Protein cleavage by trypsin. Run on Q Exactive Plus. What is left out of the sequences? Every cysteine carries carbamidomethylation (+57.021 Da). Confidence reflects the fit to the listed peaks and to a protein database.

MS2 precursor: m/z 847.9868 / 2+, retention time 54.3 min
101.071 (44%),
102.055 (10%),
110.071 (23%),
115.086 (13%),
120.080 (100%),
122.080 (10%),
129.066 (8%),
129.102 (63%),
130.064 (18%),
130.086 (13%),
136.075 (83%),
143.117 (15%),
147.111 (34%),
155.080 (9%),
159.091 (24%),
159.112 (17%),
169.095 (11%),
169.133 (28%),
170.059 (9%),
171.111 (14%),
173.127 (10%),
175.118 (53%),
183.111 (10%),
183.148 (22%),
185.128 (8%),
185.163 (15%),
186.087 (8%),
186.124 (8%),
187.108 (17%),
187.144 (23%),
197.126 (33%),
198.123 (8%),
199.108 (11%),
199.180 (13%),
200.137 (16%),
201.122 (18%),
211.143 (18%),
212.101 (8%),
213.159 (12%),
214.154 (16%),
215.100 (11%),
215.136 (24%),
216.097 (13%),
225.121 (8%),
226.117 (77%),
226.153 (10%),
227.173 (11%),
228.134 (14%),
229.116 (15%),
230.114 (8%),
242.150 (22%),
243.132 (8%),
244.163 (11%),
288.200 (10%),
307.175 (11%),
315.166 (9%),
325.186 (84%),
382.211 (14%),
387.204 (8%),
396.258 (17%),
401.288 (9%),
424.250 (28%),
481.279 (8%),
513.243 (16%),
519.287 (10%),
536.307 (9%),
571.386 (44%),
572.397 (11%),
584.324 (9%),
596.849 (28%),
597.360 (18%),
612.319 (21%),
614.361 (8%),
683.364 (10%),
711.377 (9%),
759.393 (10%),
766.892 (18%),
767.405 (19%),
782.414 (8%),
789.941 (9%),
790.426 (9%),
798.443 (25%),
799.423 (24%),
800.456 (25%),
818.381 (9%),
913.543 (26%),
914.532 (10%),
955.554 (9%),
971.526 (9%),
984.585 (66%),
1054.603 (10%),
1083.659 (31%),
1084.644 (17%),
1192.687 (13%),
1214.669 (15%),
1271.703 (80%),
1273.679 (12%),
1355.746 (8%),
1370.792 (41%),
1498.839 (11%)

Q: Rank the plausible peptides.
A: VPQVGMVAINDGILLR
Probability: 99%

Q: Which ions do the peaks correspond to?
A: immonium Q at 101.071 | a2 at 169.133 | y1 at 175.118 | b2 at 197.126 | y2 at 288.200 | b3-H2O at 307.175 | b3 at 325.186 | int(VGMV) at 387.204 | a4 at 396.258 | y3 at 401.288 | b4 at 424.250 | b5 at 481.279 | int(PQVGM) at 513.243 | y5 at 571.386 | b6 at 612.319 | b7 at 711.377 | b8 at 782.414 | y15-NH3 2+ at 789.941 | y15 2+ at 798.443 | y7 at 800.456 | y8 at 913.543 | y9 at 984.585 | y10 at 1083.659 | y11 at 1214.669 | y12 at 1271.703 | y13 at 1370.792 | y14 at 1498.839

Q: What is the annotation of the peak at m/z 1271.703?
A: m/z 1271.703 represents y12, namely the last 12 residues (GMVAINDGILLR), charge 1+.

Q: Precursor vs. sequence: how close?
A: Error in ppm: +2.4 (calculated m/z 847.9847).

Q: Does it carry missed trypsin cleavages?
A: There are none.